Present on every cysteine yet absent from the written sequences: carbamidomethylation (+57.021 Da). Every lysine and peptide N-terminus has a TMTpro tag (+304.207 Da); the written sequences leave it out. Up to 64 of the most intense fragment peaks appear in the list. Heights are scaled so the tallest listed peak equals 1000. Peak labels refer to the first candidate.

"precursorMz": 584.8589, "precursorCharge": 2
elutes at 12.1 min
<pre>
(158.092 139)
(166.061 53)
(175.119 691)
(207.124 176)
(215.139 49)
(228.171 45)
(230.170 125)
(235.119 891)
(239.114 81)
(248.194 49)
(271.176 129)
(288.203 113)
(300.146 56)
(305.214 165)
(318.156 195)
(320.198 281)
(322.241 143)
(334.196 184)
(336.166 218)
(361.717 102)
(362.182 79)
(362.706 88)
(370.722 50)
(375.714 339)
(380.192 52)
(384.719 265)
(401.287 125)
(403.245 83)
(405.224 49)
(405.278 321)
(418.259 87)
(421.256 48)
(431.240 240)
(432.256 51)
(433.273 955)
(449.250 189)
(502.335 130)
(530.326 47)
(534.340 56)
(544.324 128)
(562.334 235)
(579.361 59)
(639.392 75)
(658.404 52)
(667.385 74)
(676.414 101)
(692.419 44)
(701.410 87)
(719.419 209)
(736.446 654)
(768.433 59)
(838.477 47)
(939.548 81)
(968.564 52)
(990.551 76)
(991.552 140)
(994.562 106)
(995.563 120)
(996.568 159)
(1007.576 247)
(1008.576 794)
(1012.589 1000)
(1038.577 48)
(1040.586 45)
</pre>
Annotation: y1 +R 175.12, y2 +L 288.20, y3 +I 401.29, y4 +T 502.34, y5 +H 639.39, y5(2+) 320.20, y6 +P 736.45, b1 +Q 433.27, b2 +P 530.33, b3 +H 667.39, b4 +T 768.43, b4(2+) 384.72, y1-17 158.09, y2-17 271.18, y6-17 719.42, b4-18(2+) 375.71, b5-18(2+) 432.26, a1 405.28, int PHT-18 318.16, int PHT 336.17, int PHTI 449.25, int PHTIL 562.33, tag ion 305.21
First choice: QPHTILR [very strong]
Modifications: only the fixed ones
Precursor error: -1.4 ppm
Intensity explained: 48%
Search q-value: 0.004
Protein: Synaptogyrin-1 (Syngr1, Q62876)
Protein positions: 23-29

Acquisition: Taxon: Rattus norvegicus. Proteolytic enzyme: trypsin. Spectra were acquired by HCD fragmentation; the instrument was Orbitrap Fusion.